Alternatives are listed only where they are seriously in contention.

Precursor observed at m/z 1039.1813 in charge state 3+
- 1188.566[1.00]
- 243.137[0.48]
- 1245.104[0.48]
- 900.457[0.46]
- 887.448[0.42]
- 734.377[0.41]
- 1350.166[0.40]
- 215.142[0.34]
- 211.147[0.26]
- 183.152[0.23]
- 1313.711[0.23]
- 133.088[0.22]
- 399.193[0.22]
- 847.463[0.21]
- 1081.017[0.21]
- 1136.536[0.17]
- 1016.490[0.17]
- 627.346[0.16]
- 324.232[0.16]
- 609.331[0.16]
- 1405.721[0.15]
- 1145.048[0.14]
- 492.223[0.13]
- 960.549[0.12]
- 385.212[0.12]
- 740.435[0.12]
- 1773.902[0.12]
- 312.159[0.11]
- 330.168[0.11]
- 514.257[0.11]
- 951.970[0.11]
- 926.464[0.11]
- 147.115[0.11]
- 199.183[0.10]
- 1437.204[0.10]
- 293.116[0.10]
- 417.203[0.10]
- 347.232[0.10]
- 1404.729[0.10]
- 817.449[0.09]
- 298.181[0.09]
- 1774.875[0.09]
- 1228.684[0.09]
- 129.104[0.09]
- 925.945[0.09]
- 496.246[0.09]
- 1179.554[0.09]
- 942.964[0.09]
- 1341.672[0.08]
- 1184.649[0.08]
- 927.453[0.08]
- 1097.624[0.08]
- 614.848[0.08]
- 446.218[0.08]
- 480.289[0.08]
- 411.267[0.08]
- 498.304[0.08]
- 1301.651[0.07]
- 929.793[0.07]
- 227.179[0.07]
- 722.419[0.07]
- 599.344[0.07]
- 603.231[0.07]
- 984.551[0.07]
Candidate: LESSPIISQEEEPEESFSHLIGSNESLK 0.99
Modifications: none
Molecular formula: C134H211N33O52
Calculated monoisotopic mass: 3114.4881 Da
Bond coverage: 18 of 27
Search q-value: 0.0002
Taxon: Carnobacterium maltaromaticum
Measured neutral mass: 3114.522 Da
Order not shown by the fragments: L1-E2, P13-F17, G22-E25, S26-L27
Peaks accounted for:
- 1188.566[1.00] = y21++
- 243.137[0.48] = b2
- 1245.104[0.48] = y22++
- 900.457[0.46] = unknown
- 887.448[0.42] = y16++
- 734.377[0.41] = y7
- 1350.166[0.40] = y24++
- 215.142[0.34] = a2
- 211.147[0.26] = internal-PI
- 183.152[0.23] = internal-PI-CO
- 1313.711[0.23] = y12-H2O
- 133.088[0.22] = unknown
- 399.193[0.22] = b4-H2O
- 847.463[0.21] = y8
- 1081.017[0.21] = y19++
- 1136.536[0.17] = y20-NH3++
- 1016.490[0.17] = y18++
- 627.346[0.16] = b6
- 324.232[0.16] = internal-PII
- 609.331[0.16] = b6-H2O
- 1405.721[0.15] = unknown
- 1145.048[0.14] = y20++
- 492.223[0.13] = unknown
- 960.549[0.12] = y9
- 385.212[0.12] = internal-SSPI
- 740.435[0.12] = b7
- 1773.902[0.12] = y16
- 312.159[0.11] = b3-H2O
- 330.168[0.11] = b3
- 514.257[0.11] = b5
- 951.970[0.11] = y17++
- 926.464[0.11] = unknown
- 147.115[0.11] = y1
- 199.183[0.10] = internal-II-CO
- 1437.204[0.10] = y26++
- 293.116[0.10] = unknown
- 417.203[0.10] = b4
- 347.232[0.10] = y3
- 1404.729[0.10] = unknown
- 817.449[0.09] = unknown
- 298.181[0.09] = internal-SPI
- 1774.875[0.09] = unknown
- 1228.684[0.09] = unknown
- 129.104[0.09] = y1-H2O
- 925.945[0.09] = unknown
- 496.246[0.09] = b5-H2O
- 1179.554[0.09] = y21-H2O++
- 942.964[0.09] = y17-H2O++
- 1341.672[0.08] = y24-NH3++
- 1184.649[0.08] = y11
- 927.453[0.08] = unknown
- 1097.624[0.08] = y10
- 614.848[0.08] = unknown
- 446.218[0.08] = unknown
- 480.289[0.08] = unknown
- 411.267[0.08] = internal-SPII
- 498.304[0.08] = unknown
- 1301.651[0.07] = y23++
- 929.793[0.07] = unknown
- 227.179[0.07] = internal-II
- 722.419[0.07] = b7-H2O
- 599.344[0.07] = a6
- 603.231[0.07] = unknown
- 984.551[0.07] = unknown

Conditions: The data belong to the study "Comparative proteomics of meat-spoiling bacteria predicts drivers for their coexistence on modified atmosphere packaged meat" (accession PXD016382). The sample: material: bacterial cells; medium: meat simulation medium; time: exponential growth phase. Digest: trypsin. Spectra from Q Exactive HF-X, fragmentation method HCD.